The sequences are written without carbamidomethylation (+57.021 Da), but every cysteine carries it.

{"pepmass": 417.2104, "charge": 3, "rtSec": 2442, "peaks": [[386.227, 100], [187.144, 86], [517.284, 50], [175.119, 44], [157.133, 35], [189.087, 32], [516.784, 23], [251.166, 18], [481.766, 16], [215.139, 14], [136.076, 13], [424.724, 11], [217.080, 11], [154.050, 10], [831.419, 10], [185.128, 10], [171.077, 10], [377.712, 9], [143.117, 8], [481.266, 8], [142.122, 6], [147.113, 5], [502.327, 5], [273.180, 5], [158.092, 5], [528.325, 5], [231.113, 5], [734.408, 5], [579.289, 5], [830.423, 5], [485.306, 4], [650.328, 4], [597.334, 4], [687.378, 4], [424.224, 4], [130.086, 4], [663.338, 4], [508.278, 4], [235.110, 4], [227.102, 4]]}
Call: SEFDPETIRR
Match probability: 0.90
Modifications: none | Chemical formula: C53H84N16O19 | Precursor mass error: -0.4 ppm | Cleavages seen: 4 of 9 | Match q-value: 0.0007 | Organism: Cupriavidus metallidurans | Measured neutral mass: 1248.609 Da
Fragment matches:
* 175.119 = y1
* 273.180 = y4 2+
* 386.227 = y6 2+
* 517.284 = y8 2+
* 217.080 = b2
* 158.092 = y1-NH3
* 528.325 = y4-NH3
* 377.712 = y6-NH3 2+
* 508.278 = y8-H2O 2+
* 189.087 = a2
* 187.144 = internal TI-CO
* 215.139 = internal TI
* 227.102 = internal PE
* 597.334 = internal PETIR

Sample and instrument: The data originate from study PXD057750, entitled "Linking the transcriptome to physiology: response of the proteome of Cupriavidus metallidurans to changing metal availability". The sample analysed here came from Cupriavidus metallidurans CH34. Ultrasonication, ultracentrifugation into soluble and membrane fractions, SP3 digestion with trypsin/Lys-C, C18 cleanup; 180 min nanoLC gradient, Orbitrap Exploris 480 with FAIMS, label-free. Digestion protease: trypsin. Mass spectrometer Orbitrap Exploris 480, fragmentation HCD.